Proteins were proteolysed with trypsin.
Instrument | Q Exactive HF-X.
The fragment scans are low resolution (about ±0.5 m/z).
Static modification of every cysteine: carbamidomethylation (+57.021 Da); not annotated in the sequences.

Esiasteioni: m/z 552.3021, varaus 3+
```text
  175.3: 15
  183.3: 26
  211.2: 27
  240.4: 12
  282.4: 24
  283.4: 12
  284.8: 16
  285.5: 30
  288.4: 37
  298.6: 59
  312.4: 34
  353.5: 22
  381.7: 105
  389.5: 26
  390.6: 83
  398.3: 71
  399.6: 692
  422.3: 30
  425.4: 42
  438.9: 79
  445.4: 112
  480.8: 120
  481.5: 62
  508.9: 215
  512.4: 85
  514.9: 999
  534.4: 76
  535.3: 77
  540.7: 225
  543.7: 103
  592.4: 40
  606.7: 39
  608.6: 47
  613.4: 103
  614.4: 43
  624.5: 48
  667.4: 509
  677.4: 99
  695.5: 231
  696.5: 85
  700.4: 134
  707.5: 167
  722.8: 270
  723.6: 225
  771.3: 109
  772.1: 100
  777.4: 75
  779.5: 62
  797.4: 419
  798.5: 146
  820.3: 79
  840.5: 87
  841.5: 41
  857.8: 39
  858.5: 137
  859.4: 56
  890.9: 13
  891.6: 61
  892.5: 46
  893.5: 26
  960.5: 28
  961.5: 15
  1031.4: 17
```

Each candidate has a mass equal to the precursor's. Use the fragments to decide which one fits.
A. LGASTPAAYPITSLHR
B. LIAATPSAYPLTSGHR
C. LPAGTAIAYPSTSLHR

LPAGTAIAYPSTSLHR, listed as C. Match counts for b and y ions: 7 for A, 4 for B and 19 for C.

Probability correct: 99%
Matched peaks: 211.2 (b2) | 399.6 (y7^2) | 422.3 (b5-H2O) | 425.4 (y3) | 480.8 (y8^2) | 512.4 (y4) | 514.9 (y15^3) | 608.6 (y11^2) | 613.4 (y5) | 614.4 (y5 isotope) | 624.5 (b7) | 677.4 (b8-H2O) | 695.5 (b8) | 696.5 (b8 isotope) | 700.4 (y6) | 722.8 (y14^2) | 771.3 (y15^2) | 779.5 (y7-H2O) | 797.4 (y7) | 798.5 (y7 isotope) | 840.5 (b9-H2O) | 841.5 (b9-H2O isotope) | 858.5 (b9) | 859.4 (b9 isotope) | 960.5 (y8) | 961.5 (y8 isotope)